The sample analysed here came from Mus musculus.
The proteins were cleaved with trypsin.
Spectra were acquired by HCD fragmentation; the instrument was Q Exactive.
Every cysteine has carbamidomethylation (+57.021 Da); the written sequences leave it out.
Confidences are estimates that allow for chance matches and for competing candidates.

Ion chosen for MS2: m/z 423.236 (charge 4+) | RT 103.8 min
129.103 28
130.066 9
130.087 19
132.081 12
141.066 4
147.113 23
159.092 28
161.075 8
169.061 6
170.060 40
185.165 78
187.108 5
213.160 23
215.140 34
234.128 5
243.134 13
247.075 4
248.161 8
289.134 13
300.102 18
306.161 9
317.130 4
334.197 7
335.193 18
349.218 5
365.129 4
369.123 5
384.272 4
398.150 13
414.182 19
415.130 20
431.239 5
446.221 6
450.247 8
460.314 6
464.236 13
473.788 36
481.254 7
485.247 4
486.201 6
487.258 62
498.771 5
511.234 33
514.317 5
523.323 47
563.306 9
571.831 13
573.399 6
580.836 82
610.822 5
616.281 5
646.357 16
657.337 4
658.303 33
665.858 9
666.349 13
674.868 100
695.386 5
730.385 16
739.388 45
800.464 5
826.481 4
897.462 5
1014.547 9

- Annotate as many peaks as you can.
  y1 +K (147.113) | y2 +T (248.161) | y3 +S (335.193) | y4 +E (464.236) | y5 +V (563.306) | y8++ +VRK (473.788) | y9++ +V (523.323) | y9+++ (349.218) | y10++ +D (580.836) | y11++ +M (646.357) | y11+++ (431.239) | y12++ +G (674.868) | y12+++ (450.247) | y13++ +E (739.388) | b2 +VL (213.160) | y1-H2O (129.103) | y1-NH3 (130.087) | y4-H2O (446.221) | y9-H2O++ (514.317) | y10-H2O++ (571.831) | y12-H2O++ (665.858) | y12-NH3++ (666.349) | y13-H2O++ (730.385) | a2 (185.165) | int(LE-CO) (215.140) | int(LE) (243.134) | int(MD) (247.075) | int(VRK) (384.272)

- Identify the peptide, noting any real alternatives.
  1. VLEGMDVVRKVESTK - 99%

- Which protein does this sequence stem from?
  Peptidyl-prolyl cis-trans isomerase B (Ppib, P24369), residues 172 to 186.

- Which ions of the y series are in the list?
  y1, y2, y3, y4, y5, y8, y9, y10, y11, y12 and y13.